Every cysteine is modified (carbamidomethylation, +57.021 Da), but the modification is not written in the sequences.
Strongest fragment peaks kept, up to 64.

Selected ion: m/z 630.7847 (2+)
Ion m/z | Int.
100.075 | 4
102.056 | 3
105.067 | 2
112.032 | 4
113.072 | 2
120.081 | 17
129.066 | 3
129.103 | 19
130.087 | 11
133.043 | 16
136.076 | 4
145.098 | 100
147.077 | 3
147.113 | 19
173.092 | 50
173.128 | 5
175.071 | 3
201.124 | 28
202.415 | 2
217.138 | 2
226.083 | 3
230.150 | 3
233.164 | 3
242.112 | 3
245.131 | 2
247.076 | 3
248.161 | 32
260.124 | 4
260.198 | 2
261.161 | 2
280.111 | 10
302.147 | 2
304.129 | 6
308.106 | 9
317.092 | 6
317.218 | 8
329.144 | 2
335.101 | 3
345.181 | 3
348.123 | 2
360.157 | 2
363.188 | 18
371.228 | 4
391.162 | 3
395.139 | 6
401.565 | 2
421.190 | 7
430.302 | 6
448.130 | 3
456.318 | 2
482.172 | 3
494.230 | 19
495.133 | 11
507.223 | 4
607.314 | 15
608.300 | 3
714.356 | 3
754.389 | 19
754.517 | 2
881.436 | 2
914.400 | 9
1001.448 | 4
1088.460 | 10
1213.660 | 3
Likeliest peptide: TASSCFLMDTK
Assignment confidence: 0.99
Modifications: only the fixed ones
Elemental formula: C52H85N13O19S2
Calculated mass: 1259.5526 Da
Intensity explained: 76%
Bond coverage: 9 of 10
Protein: Phosphate acetyltransferase (pta, S6A3H8)
Annotation:
| m/z | ion |
|---|---|
| 120.08 | imm(F) |
| 129.10 | y1-H2O |
| 130.09 | y1-NH3 |
| 133.04 | imm(C(cam)) |
| 145.10 | a2 |
| 147.08 | internal SS-CO |
| 147.11 | y1 |
| 173.09 | b2 |
| 175.07 | internal SS |
| 217.14 | internal LM-CO |
| 230.15 | y2-H2O |
| 233.16 | internal FL-CO |
| 242.11 | b3-H2O |
| 245.13 | internal LM |
| 247.08 | internal MD |
| 248.16 | y2 |
| 260.12 | b3 |
| 261.16 | internal FL |
| 280.11 | internal CF-CO |
| 308.11 | internal CF |
| 317.09 | internal SSC-H2O |
| 329.14 | b4-H2O |
| 335.10 | internal SSC |
| 345.18 | y3-H2O |
| 348.12 | internal MDT |
| 360.16 | internal LMD |
| 363.19 | y3 |
| 395.14 | internal SCF |
| 421.19 | internal CFL |
| 482.17 | internal SSCF |
| 494.23 | y4 |
| 607.31 | y5 |
| 754.39 | y6 |
| 914.40 | y7 |
| 1001.45 | y8 |

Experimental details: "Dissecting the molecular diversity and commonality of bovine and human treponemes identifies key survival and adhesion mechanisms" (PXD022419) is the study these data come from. Sample conditions: organism: Treponema pedis; material: cell pellet. Digested with trypsin. The measurements were made on Q Exactive.